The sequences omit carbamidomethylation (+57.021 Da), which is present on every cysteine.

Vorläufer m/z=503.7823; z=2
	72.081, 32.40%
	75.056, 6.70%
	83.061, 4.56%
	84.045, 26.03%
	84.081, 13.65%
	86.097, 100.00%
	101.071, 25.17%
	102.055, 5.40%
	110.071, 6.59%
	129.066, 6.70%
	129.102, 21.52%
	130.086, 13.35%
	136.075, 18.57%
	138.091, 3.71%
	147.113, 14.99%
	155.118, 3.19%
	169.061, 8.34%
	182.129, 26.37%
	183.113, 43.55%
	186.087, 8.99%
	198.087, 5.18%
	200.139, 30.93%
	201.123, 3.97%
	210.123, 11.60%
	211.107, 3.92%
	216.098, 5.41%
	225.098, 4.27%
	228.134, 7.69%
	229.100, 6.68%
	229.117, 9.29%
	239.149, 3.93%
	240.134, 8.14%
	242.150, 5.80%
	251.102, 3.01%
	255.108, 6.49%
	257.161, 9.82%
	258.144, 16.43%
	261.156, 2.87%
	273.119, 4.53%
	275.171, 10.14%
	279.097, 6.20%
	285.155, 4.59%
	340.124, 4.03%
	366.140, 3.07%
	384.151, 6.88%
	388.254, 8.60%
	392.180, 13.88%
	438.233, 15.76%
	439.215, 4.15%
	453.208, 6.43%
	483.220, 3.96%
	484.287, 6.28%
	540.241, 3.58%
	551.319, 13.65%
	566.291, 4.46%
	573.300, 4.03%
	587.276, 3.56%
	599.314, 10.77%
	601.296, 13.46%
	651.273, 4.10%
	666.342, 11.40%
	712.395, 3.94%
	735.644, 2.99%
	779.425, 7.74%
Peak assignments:
L/I immonium: 86.097
V immonium: 72.081
a2: 200.139
Q-NH3 immonium: 84.045
a1: 101.071
y1-H2O: 129.102
Y immonium: 136.075
y2-NH3: 258.144
b4-H2O: 438.233
y1: 147.113
internal LDY: 392.180
K-NH3 immonium: 84.081
y4: 551.319
b5-H2O: 601.296
y1-NH3: 130.086
b2-H2O: 210.123
y5: 666.342
y2: 275.171
y2-H2O: 257.161
internal LD: 229.117
y3: 388.254
y6: 779.425
b2: 228.134
internal DY: 279.097
internal LQ: 242.150
b4-NH3: 439.215
internal LD-CO: 201.123
b2-NH3: 211.107
internal DY-CO: 251.102
Match: QVLDYLQK - 0.99
Formula: C46H75N11O14
Monoisotopic mass: 1005.5495 Da
Share of listed intensity explained: 66%
Bond coverage: 6 of 7
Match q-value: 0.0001
Protein match: Cytosolic non-specific dipeptidase (CNDP2, A0A671W6L7)
Position in protein: 356-363
Species: Sparus aurata

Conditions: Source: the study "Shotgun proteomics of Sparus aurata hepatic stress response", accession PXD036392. Biological source: Sparus aurata. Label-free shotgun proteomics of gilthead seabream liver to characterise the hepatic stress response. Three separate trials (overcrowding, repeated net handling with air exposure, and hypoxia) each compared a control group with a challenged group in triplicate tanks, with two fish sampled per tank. Sample conditions: material: liver; trial: overcrowding; time: 54 days. Digestion was done with trypsin. Measured on Q Exactive.